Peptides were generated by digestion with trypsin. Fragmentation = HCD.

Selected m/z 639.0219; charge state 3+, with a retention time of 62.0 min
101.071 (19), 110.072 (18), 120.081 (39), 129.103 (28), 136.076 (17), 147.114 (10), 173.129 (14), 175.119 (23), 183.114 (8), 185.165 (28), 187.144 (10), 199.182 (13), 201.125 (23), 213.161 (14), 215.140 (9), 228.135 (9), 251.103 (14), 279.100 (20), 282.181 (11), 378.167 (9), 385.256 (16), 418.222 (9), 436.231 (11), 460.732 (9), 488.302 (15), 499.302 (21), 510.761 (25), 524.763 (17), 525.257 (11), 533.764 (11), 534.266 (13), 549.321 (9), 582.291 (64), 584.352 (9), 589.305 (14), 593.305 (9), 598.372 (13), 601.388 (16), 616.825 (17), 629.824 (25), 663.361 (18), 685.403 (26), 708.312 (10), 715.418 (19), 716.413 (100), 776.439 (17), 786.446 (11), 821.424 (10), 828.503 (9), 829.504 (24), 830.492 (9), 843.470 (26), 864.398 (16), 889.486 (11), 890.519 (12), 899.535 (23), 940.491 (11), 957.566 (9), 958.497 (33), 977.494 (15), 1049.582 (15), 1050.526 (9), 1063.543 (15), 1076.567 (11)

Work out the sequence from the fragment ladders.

For precursor m/z 639.0219 and charge 3+: neutral mass 1914.044 Da.

With water plus a proton (19.018) as the starting point, the y ladder from the C-terminus reads:
y1 175.119: +156.101 = R
y3 385.256: +210.137 = a gap (could be L/I + P, in either order)
y4 499.302: +114.046 = N
y5 598.372: +99.070 = V
y6 685.403: +87.031 = S
y7 786.446: +101.043 = T
y8 843.470: +57.024 = G
y9 958.497: +115.027 = D
Beyond the last y ion, up to the whole peptide (MH+): 956.55 = unidentified residues

b ladder from the N-terminus, baseline proton = 1.007:
b(n) 488.302: +487.295 = unidentified residues
b(n) 601.388: +113.086 = L/I
b(n) 716.413: +115.025 = D
b(n) 829.504: +113.091 = L/I
b(n) 957.566: +128.062 = Q

These steps get as far as {487.295}LDLQDGTSVN{210.137}R, leaving the gaps open. Leu and Ile weigh the same, so both are written L.

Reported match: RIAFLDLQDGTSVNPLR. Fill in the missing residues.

RIAF weighs 487.291, for the gap of 487.295.
PL weighs 210.137, for the gap of 210.137.
Whole peptide: calculated 1914.032 Da, measured 1914.044.

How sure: secure
Peak identities:
175.12  y1
385.26  y3
499.30  y4
598.37  y5
685.40  y6
786.45  y7
843.47  y8
958.50  y9
488.30  b4
601.39  b5
716.41  b6
829.50  b7
957.57  b8
940.49  y9-H2O
584.35  b5-NH3
101.07  immonium Q
120.08  immonium F